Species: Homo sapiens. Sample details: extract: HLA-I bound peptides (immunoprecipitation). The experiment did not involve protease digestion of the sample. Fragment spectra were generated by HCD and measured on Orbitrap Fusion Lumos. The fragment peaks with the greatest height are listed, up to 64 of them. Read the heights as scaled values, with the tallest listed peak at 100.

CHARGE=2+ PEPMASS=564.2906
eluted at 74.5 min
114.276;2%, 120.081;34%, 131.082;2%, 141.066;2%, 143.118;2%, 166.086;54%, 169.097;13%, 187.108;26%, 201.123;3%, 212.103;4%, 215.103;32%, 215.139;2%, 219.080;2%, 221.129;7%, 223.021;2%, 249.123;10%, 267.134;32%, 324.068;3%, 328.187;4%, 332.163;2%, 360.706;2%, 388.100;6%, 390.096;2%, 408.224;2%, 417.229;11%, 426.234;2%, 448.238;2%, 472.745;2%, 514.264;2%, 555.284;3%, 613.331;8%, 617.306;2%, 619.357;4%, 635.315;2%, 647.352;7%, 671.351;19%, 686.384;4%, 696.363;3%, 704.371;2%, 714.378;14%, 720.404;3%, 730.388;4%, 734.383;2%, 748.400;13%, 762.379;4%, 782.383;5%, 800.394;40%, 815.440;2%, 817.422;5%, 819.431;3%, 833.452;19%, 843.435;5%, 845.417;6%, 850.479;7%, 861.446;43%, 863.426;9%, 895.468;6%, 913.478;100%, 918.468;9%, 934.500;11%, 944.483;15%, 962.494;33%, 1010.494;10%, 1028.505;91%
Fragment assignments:
120.081 → immonium F
166.086 → y1
187.108 → a2
215.103 → b2
249.123 → y2-H2O
267.134 → y2
328.187 → b3
448.238 → y7-H2O^2+
472.745 → b8-H2O^2+
514.264 → int(DLER)
555.284 → prec-H2O^2+
613.331 → b5
671.351 → y5
686.384 → a6
696.363 → b6-H2O
714.378 → b6
782.383 → y6-H2O
800.394 → y6
833.452 → a7
843.435 → b7-H2O
861.446 → b7
895.468 → y7-H2O
913.478 → y7
934.500 → a8
944.483 → b8-H2O
962.494 → b8
1010.494 → y8-H2O
1028.505 → y8
Candidate: VDLERTFTF - 99%
Molecular formula: C52H78N12O16
Theoretical neutral mass: 1126.5659 Da
Mass error: +0.7 ppm
Explained intensity: 80%
Neutral mass: 1126.567 Da
Residues whose order the peaks leave open: none